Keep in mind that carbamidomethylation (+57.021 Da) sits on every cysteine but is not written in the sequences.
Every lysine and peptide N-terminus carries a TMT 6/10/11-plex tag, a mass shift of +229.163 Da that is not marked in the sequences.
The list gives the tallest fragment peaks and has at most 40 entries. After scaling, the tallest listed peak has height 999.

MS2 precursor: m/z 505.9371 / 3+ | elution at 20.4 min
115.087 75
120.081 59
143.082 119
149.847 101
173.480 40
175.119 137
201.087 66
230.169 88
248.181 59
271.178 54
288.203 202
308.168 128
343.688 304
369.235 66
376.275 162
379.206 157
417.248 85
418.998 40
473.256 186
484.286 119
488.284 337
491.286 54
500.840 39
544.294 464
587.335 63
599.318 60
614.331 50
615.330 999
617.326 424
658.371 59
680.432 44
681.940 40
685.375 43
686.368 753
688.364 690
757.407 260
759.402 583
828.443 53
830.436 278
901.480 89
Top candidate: GADAAAAAAEAELR, probability 99%
Modifications: only the fixed ones
Chemical formula: C60[13C]4H107N18[15N]O23
Calculated monoisotopic mass: 1514.7892 Da
Precursor error: +0.2 ppm
Backbone bonds with an ion: 11 of 13
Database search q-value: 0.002
Observed mass: 1514.789 Da
Order not fixed by the main ion series: G1-D3
Fragment ions: 615.330 -> b5+ | 686.368 -> b6+ | 688.364 -> y6+ | 759.402 -> y7+ | 544.294 -> b4+ | 617.326 -> y5+ | 488.284 -> y4+ | 830.436 -> y8+ | 757.407 -> b7+ | 288.203 -> y2+ | 473.256 -> b3+ | 175.119 -> y1+ | 143.082 -> int(AA) | 901.480 -> y9+ | 230.169 -> tag ion | 417.248 -> y3+ | 115.087 -> int(AA-CO) | 201.087 -> int(AE) | 587.335 -> a5+ | 599.318 -> y5-H2O+ | 658.371 -> a6+ | 271.178 -> y2-NH3+ | 828.443 -> b8+

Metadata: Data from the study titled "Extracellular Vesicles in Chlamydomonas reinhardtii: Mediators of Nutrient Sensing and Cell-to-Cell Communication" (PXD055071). Source species: Chlamydomonas reinhardtii. Recorded for this sample: material: extracellular vesicles from culture medium. Protein cleavage by trypsin. Note that the data were acquired on Orbitrap Fusion with HCD fragmentation.